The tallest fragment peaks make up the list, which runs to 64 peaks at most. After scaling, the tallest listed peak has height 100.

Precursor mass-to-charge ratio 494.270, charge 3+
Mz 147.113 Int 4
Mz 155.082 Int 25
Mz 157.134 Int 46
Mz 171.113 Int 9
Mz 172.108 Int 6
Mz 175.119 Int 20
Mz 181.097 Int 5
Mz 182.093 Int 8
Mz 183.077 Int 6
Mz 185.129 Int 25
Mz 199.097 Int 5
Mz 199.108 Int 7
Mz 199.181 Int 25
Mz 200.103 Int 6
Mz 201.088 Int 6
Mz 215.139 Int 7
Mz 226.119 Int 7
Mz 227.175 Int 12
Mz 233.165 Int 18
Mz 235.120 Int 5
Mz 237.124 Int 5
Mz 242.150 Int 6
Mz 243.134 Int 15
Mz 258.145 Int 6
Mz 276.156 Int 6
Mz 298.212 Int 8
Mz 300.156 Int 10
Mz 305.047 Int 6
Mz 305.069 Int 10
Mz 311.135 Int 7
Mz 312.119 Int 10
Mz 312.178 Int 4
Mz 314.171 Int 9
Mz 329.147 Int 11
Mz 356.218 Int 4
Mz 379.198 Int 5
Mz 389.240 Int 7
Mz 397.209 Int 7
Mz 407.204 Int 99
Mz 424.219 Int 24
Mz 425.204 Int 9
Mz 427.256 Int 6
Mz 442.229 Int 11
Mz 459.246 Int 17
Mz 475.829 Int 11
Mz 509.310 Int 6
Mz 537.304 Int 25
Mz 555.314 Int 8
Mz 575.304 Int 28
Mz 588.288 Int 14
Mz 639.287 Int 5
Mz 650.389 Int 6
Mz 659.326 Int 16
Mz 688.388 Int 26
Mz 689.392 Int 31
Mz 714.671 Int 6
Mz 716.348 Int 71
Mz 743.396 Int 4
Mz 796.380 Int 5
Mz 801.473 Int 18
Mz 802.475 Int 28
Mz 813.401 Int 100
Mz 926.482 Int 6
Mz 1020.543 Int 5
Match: QAELLLPGAEFHR, probability 99%
Modifications: none
Elemental formula: C67H105N19O19
Intensity explained: 63%
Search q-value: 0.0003
From protein: Tripeptidyl-peptidase 1 (Tpp1, O89023)
Measured neutral mass: 1479.788 Da
Order not fixed by the main ion series: Q1-A2
Peak labels:
m/z 155.082: internal-PG
m/z 172.108: a2
m/z 175.119: y1
m/z 182.093: b2-H2O
m/z 183.077: b2-NH3
m/z 199.181: internal-LL-CO
m/z 200.103: b2
m/z 201.088: internal-AE
m/z 215.139: internal-EL-CO
m/z 226.119: internal-PGA
m/z 227.175: internal-LL
m/z 243.134: internal-EL
m/z 311.135: b3-H2O
m/z 312.119: b3-NH3
m/z 312.178: y2
m/z 314.171: internal-AEL
m/z 329.147: b3
m/z 356.218: internal-ELL
m/z 407.204: y7^2+
m/z 424.219: b4-H2O
m/z 425.204: b4-NH3
m/z 427.256: internal-AELL
m/z 442.229: b4
m/z 459.246: y3
m/z 537.304: b5-H2O
m/z 555.314: b5
m/z 588.288: y4
m/z 639.287: internal-PGAEFH
m/z 650.389: b6-H2O
m/z 659.326: y5
m/z 716.348: y6
m/z 796.380: y7-NH3
m/z 813.401: y7
m/z 926.482: y8

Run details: The sample material stems from Mus musculus. The sample: material: cerebrospinal fluid. Digestion was done with trypsin. How were the spectra acquired? On Q Exactive HF, using HCD.